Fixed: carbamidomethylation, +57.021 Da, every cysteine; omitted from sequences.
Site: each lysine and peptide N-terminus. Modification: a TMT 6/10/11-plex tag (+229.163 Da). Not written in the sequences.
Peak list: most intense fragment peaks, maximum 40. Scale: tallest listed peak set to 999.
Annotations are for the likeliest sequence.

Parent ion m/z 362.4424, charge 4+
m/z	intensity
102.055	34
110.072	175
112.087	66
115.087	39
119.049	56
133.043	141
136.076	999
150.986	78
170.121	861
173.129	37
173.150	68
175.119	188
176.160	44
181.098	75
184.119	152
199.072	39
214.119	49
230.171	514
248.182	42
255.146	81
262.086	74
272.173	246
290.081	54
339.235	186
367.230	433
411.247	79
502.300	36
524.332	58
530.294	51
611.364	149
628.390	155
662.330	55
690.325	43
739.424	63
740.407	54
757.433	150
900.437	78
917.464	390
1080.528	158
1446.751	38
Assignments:
136.076  imm(Y)
230.171  cleaved tag
367.230  b1
917.464  y7
272.173  y2
175.119  y1
339.235  a1
110.072  imm(H)
1080.528  y8
628.390  y5
184.119  b1 2+
757.433  y6
611.364  y5-NH3
133.043  imm(C(cam))
255.146  y2-NH3
411.247  y3-NH3
900.437  y7-NH3
262.086  internal-CE-CO
112.087  imm(R-NH3)
739.424  y6-H2O
524.332  y4-NH3
662.330  a3
290.081  internal-CE
740.407  y6-NH3
530.294  b2
690.325  b3
1446.751  prec
502.300  a2
102.055  imm(E)
Candidate sequences:
  HYCESLRPR: 0.99
Modifications: only the fixed ones | Molecular formula: C59[13C]4H100N19[15N]O17S | Calculated monoisotopic mass: 1445.7401 Da | Precursor mass error: +0.3 ppm | Observed mass: 1445.740 Da | Residues whose order the peaks leave open: S5-R7

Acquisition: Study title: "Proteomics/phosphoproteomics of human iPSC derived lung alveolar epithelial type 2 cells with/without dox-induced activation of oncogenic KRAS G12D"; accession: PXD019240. This one is from Homo sapiens. The sample: strain: iPSC line with NKX2-1 GFP and SFTPC tdTomato reporters; material: iPSC-derived alveolar epithelial type 2 cells; genotype: doxycycline-inducible KRAS G12D in AAVS1; extract: whole proteome; tmt mix: doxycycline vs vehicle. Digest: trypsin. Spectra were acquired on Q Exactive HF-X. Fragments with a clear isotope pattern were recalculated as singly charged ions.